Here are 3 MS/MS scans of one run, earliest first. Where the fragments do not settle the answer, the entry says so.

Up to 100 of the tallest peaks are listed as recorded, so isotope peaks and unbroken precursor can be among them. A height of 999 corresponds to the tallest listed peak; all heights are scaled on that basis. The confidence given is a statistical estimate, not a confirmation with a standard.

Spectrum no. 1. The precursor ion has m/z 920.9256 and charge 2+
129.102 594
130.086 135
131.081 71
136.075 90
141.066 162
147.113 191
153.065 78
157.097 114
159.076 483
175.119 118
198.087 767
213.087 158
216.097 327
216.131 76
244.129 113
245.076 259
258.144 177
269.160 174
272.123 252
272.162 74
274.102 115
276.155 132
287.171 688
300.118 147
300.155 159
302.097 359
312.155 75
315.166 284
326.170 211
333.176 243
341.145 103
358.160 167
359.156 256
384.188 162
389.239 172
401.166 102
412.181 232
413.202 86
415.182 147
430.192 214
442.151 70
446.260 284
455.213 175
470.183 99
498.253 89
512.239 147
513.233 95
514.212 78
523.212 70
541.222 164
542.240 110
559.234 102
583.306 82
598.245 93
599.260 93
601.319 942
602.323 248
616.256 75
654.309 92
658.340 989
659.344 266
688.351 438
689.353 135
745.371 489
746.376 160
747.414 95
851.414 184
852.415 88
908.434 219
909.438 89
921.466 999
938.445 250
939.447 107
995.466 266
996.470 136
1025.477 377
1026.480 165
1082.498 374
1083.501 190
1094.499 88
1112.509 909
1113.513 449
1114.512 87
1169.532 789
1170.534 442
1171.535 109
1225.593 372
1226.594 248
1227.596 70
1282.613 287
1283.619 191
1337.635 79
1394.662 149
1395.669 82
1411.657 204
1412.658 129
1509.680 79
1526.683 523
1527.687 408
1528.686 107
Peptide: ASGVDELSSSYSPD(cam)LEK, 45%; or ASGVDE(cam)LSSSYSPDLEK, 15%; or other, 40%
Precursor neutral mass: 1839.837 Da
Peak labels (top candidate): {"147.11": "y1", "276.16": "y2", "389.24": "y3", "658.34": "y5", "745.37": "y6", "908.43": "y7", "995.47": "y8", "1082.50": "y9", "1169.53": "y10", "1282.61": "y11", "1411.66": "y12", "1526.68": "y13", "159.08": "b2", "216.10": "b3", "315.17": "b4", "430.19": "b5", "559.23": "b6", "129.10": "y1-H2O", "130.09": "y1-NH3", "258.14": "y2-H2O", "141.07": "b2-H2O", "198.09": "b3-H2O", "412.18": "b5-H2O", "541.22": "b6-H2O", "654.31": "b7-H2O", "131.08": "a2", "287.17": "a4", "157.10": "internal-GV", "244.13": "internal-SGV", "245.08": "internal-DE", "272.12": "internal-GVD", "358.16": "internal-DEL", "359.16": "internal-SGVD", "401.17": "internal-GVDE", "415.18": "internal-D(cam)LE", "136.08": "imm Y", "659.34": "y5 M+1", "746.38": "y6 M+1", "909.44": "y7 M+1", "996.47": "y8 M+1", "1083.50": "y9 M+1", "1170.53": "y10 M+1", "1171.54": "y10 M+2", "1283.62": "y11 M+1", "1412.66": "y12 M+1", "1527.69": "y13 M+1", "1528.69": "y13 M+2"}

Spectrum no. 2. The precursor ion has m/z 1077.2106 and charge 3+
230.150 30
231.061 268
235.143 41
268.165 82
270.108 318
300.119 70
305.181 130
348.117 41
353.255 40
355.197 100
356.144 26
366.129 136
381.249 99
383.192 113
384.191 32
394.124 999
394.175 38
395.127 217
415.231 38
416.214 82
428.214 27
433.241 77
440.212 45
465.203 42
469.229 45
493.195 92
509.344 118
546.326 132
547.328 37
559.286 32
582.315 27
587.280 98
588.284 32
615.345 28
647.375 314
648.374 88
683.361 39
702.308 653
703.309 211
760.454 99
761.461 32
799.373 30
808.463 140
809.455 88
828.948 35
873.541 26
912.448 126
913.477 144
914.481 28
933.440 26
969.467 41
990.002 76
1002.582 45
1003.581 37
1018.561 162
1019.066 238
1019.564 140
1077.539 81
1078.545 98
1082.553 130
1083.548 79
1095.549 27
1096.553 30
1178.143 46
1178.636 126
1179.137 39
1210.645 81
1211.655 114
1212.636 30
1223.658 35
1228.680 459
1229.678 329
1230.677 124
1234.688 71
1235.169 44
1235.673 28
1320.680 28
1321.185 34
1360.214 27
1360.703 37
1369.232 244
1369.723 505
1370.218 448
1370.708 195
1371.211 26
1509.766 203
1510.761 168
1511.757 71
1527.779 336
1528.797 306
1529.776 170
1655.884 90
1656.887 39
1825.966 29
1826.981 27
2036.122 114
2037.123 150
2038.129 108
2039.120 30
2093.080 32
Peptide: no confident match
Precursor neutral mass: 3228.610 Da

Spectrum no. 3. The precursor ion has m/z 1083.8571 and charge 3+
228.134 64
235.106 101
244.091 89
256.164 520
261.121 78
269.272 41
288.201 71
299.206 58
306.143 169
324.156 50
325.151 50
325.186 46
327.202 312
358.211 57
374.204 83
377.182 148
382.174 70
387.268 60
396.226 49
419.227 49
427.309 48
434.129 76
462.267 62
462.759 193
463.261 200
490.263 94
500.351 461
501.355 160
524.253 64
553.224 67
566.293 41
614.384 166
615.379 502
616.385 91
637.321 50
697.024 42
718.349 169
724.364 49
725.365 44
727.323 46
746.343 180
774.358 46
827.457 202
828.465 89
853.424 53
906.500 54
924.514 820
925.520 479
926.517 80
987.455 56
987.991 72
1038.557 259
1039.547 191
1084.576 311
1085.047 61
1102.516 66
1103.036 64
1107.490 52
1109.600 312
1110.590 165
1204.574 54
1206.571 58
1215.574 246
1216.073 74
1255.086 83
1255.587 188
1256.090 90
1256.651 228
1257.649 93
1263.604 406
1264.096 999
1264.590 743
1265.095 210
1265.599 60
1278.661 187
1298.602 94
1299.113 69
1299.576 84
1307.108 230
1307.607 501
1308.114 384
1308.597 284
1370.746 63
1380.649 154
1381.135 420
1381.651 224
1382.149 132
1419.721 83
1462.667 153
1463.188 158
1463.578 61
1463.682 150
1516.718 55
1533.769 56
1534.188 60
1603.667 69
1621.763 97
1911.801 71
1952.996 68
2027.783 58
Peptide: ALAAYFSPPEGGDFGTLNYFANPPDDLVLR and a sodium ion in place of a proton (+21.982 Da), position not fixed by the fragments, 90%
Precursor neutral mass: 3248.549 Da
Peak labels: {"288.20": "y2", "387.27": "y3", "500.35": "y4", "615.38": "y5", "827.46": "y7", "924.51": "y8", "462.76": "y8++", "1038.56": "y9", "1109.60": "y10", "1256.65": "y11", "1419.72": "y12", "1533.77": "y13", "1263.60": "y23++", "1307.11": "y24++", "1380.65": "y25++", "256.16": "b3", "327.20": "b4", "490.26": "b5", "637.32": "b6", "724.36": "b7", "1603.67": "b16", "906.50": "y8-H2O", "1516.72": "y13-NH3", "1206.57": "y22-NH3++", "1255.09": "y23-NH3++", "1298.60": "y24-NH3++", "299.21": "a4", "462.27": "a5", "228.13": "internal-LN", "235.11": "internal-AY", "244.09": "internal-EGG", "306.14": "internal-AAY", "324.16": "internal-PPE", "382.17": "internal-AYF", "419.23": "internal-LAAY", "463.26": "y8++ M+1", "501.36": "y4 M+1", "616.39": "y5 M+1", "725.37": "b7 M+1", "828.47": "y7 M+1", "925.52": "y8 M+1", "926.52": "y8 M+2", "1255.59": "y23-NH3++ M+1", "1256.09": "y23-NH3++ M+2", "1257.65": "y11 M+1", "1264.10": "y23++ M+1", "1264.59": "y23++ M+2", "1265.10": "y23++ M+3", "1299.11": "y24-NH3++ M+1", "1307.61": "y24++ M+1", "1308.11": "y24++ M+2"}

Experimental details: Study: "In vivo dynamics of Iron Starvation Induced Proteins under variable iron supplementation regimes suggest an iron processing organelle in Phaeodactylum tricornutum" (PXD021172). Sample species: Phaeodactylum tricornutum. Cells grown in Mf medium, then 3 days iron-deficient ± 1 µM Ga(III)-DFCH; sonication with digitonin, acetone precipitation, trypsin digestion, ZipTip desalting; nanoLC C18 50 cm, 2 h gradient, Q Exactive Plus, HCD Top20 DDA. Digestion: trypsin. Note that the instrument was Q Exactive Plus.